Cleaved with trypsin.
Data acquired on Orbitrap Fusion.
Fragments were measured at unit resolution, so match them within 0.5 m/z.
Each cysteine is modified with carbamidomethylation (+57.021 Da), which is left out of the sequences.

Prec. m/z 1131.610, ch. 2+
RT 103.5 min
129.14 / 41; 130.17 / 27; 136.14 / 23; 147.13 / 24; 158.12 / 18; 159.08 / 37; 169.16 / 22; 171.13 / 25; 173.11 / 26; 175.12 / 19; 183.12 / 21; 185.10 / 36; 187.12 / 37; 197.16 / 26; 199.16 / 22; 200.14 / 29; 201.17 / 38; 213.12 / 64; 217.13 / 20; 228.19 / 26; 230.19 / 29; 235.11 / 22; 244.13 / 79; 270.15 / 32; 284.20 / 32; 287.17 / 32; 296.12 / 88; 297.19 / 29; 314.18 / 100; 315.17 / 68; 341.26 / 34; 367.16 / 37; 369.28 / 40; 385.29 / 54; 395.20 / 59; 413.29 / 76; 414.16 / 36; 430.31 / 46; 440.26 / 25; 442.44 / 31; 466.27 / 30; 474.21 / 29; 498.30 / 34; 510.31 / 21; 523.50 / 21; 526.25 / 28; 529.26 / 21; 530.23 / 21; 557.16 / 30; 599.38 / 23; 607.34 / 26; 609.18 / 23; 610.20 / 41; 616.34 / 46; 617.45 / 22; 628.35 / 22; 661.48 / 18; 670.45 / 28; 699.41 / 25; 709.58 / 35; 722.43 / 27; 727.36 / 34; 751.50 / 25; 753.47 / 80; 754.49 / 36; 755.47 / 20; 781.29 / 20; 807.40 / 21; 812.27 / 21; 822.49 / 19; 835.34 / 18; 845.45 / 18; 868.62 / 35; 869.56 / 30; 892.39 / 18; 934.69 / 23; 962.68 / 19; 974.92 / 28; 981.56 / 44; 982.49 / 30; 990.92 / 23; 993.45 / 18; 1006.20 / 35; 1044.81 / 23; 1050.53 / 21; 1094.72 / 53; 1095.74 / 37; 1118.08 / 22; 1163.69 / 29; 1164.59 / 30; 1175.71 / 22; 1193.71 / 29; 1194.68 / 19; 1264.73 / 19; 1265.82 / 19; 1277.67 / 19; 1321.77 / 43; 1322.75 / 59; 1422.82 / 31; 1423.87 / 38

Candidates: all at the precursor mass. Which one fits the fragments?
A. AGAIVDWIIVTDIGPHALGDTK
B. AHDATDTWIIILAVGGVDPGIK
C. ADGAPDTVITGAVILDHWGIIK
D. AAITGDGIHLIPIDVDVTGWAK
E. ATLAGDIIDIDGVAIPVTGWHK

C, i.e. ADGAPDTVITGAVILDHWGIIK. Count the b and y ions that match: 5 for A, 7 for B, 18 for C, 7 for D and 11 for E.

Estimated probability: 99%
Fragment assignments:
147.13,y1
430.31,y4
616.34,y5
753.47,y6
981.56,y8
1094.72,y9
1193.71,y10
1264.73,y11
1321.77,y12
661.48,y12²⁺
1422.82,y13
187.12,b2
244.13,b3
628.35,b7
727.36,b8
129.14,y1-H2O
599.38,y5-NH3
1175.71,y10-H2O
169.16,b2-H2O
610.20,b7-H2O
822.49,b9-H2O
287.17,a4
699.41,a8
868.62,y7 or y16²⁺
617.45,y5 isotope
754.49,y6 isotope
982.49,y8 isotope
1095.74,y9 isotope
1194.68,y10 isotope